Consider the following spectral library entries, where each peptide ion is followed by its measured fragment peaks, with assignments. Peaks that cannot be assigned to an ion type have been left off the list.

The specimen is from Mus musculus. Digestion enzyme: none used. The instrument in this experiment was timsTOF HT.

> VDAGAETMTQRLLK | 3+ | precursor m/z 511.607
260.195	6	y2
379.746	11	y6++
495.789	9	y8++
560.311	25	y9++
595.833	34	y10++
624.340	40	y11++
657.438	27	y5
659.866	98	y12++
660.367	100	y12++ iso1
708.861	10	y13-NH3++
717.375	46	y13++
717.878	59	y13++ iso1
990.581	19	y8
1190.651	7	y10
ID confidence: 99%

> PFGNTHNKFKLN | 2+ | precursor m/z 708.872
217.134	7	a2
229.117	4	y2-NH3
245.130	3	b2
246.143	17	y2
302.147	9	b3
357.215	8	y3-NH3
374.241	26	y3
416.190	8	b4
448.721	8	b8++
499.230	12	b5-H2O
517.245	4	b5
518.311	11	internal-NKFK
521.306	14	y4
522.257	7	b9++
577.809	4	y10-H2O++
578.306	12	y10-NH3++
586.306	50	b10++
626.302	4	a6
633.843	13	b11-H2O++
634.339	24	b11-NH3++
642.846	100	b11++
649.404	18	y5
651.837	6	y11-NH3++
654.308	6	b6
660.348	20	y11++
699.869	17	prec-H2O++
700.365	77	prec-NH3++
763.442	17	y6
768.337	10	b7
883.479	6	y7-NH3
896.447	5	b8
1171.604	4	b10
ID confidence: 99%

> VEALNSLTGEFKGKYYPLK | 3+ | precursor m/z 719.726
201.121	16	a2
229.115	25	b2
300.155	22	b3
334.138	10	internal-GEF
357.250	38	y3
385.246	13	a4
386.203	8	internal-ALNS
395.233	9	b4-H2O
413.239	10	b4
490.284	9	y8-NH3++
520.310	23	y4
596.302	10	b6-H2O
683.376	10	y5
815.937	11	y14++
872.966	100	y15++
929.510	49	y16++
965.031	74	y17++
1029.550	53	y18++
ID confidence: 99%

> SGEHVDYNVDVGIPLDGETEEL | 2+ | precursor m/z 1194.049
417.160	2	internal-GETE
491.231	6	y4
510.227	3	b5
512.234	3	internal-PLDGE
613.283	2	internal-PLDGET
625.258	3	b6
677.300	8	y6
788.318	3	b7
792.325	3	y7
1001.428	11	b9
1002.462	100	y9
1063.988	1	b20++
1116.465	3	b10
1119.483	1	b21-H2O++
1128.495	11	b21++
1172.573	6	y11
1185.034	9	prec-H2O++
1215.518	7	b11
1271.636	3	y12
1385.622	17	b13
1386.635	21	b13 iso1
1386.681	2	y13
ID confidence: 99%